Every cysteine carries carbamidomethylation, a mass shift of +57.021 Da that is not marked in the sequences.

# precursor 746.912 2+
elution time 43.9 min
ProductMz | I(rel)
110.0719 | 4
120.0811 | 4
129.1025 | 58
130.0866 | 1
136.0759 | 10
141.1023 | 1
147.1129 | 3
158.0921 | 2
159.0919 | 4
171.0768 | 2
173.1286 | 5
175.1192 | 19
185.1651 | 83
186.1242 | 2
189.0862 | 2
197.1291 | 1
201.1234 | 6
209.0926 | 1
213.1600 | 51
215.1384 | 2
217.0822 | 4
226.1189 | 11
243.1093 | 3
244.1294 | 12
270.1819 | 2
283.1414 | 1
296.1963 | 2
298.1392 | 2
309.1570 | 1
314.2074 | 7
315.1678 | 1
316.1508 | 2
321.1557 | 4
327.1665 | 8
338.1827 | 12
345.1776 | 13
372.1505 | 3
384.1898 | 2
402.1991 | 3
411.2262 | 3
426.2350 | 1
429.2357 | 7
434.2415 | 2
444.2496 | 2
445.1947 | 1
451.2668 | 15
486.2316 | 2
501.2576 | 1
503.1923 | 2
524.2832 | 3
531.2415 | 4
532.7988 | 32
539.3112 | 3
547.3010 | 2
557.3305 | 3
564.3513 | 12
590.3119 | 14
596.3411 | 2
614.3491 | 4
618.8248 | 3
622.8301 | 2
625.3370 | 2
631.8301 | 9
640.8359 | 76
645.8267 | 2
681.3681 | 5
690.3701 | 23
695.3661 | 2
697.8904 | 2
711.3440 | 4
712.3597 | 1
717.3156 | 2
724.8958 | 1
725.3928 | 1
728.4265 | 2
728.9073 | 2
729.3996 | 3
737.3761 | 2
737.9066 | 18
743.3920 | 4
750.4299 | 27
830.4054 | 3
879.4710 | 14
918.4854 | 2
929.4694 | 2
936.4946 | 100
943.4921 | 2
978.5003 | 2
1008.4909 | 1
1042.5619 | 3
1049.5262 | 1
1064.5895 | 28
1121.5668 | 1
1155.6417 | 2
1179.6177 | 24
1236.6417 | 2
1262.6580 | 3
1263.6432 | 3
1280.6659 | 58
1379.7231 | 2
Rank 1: LVTDKGEWLLYR
How sure: 0.99
Could also be: nothing close
Modifications: none | Calculated monoisotopic mass: 1491.8086 Da | Share of listed intensity explained: 83% | Species: Photorhabdus laumondii | Precursor neutral mass: 1491.809 Da | Order not shown by the fragments: none
Ions assigned: y7 = 936.49; a2 = 185.17; y10++ = 640.84; y10 = 1280.67; b2 = 213.16; y8++ = 532.80; y8 = 1064.59; y5 = 750.43; y9 = 1179.62; y11++ = 690.37; y1 = 175.12; precursor-H2O++ = 737.91; y3 = 451.27; y9++ = 590.31; y6 = 879.47; internal TDK = 345.18; internal DK = 244.13; y2 = 338.18; y4 = 564.35; immonium Y = 136.08; y10-H2O++ = 631.83; internal TDK-H2O = 327.17; b4 = 429.24; b3 = 314.21; internal VT = 201.12; internal VT-CO = 173.13; y11-H2O++ = 681.37; b7 = 743.39; internal TD = 217.08; immonium W = 159.09; b6 = 614.35; y2-NH3 = 321.16; y10-H2O = 1262.66; b5 = 557.33; b4-H2O = 411.23; y8-NH3++ = 524.28; internal TDKG = 402.20; y10-NH3 = 1263.64; b9 = 1042.56; internal VTD = 316.15; b10 = 1155.64; y11 = 1379.72; internal VTDK = 444.25; y3-NH3 = 434.24; b8 = 929.47; b6-H2O = 596.34; b3-H2O = 296.20; internal VTD-H2O = 298.14; y1-NH3 = 158.09; internal TD-CO = 189.09; internal GEWL = 486.23; y7-H2O = 918.49; internal KG = 186.12; internal KGE = 315.17

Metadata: The sample was sourced from Photorhabdus laumondii. The peptides result from digestion with trypsin. Spectrometer: Q Exactive.